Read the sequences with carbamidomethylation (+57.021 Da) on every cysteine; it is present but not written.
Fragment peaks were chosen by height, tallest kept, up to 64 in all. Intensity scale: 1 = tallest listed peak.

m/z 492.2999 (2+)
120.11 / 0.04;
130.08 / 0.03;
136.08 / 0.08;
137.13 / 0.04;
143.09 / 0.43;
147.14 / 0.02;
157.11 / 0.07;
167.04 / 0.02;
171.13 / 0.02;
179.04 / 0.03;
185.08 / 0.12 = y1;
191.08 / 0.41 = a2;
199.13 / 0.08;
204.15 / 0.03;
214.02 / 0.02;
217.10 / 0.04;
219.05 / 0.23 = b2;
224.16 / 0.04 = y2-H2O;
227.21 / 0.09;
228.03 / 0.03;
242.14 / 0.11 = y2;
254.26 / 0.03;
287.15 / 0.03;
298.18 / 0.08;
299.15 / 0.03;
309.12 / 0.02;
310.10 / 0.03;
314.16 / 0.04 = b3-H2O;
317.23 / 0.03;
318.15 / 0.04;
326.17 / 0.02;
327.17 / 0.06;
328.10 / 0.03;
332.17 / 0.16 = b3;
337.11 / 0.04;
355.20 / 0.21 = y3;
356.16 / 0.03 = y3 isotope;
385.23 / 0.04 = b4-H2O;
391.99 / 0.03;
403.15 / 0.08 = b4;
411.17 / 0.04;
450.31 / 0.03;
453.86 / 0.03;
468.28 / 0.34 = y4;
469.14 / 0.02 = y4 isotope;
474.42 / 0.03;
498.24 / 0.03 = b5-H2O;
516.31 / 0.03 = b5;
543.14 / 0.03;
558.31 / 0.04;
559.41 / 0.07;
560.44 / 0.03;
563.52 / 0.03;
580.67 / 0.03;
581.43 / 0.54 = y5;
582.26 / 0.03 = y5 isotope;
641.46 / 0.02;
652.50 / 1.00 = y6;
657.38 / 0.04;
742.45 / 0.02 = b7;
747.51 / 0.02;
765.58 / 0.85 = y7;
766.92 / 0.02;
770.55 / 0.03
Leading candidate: SMLALLLGR(+10.01) 99%
Mods: a heavy SILAC label on R9; Calculated mass: 982.5873 Da; Explained intensity: 68%; Cleavages seen: 7 of 8; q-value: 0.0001; Organism: Homo sapiens; Order not fixed by the main ion series: S1-M2

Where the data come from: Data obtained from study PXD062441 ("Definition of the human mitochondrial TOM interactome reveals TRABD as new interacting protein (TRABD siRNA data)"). The material is from Homo sapiens. Recorded for this sample: strain: HEK293 Flp-In T-REx; material: whole cell lysate; medium: SILAC DMEM high glucose with 10% dialyzed FBS; time: 72 h after siRNA transfection; silac mix: TRABD siRNA versus non-targeting siRNA. Proteolytic enzyme: trypsin. The instrument in this experiment was Orbitrap Ascend; ions were fragmented by HCD. Expect fragment mass errors of up to 0.5 m/z.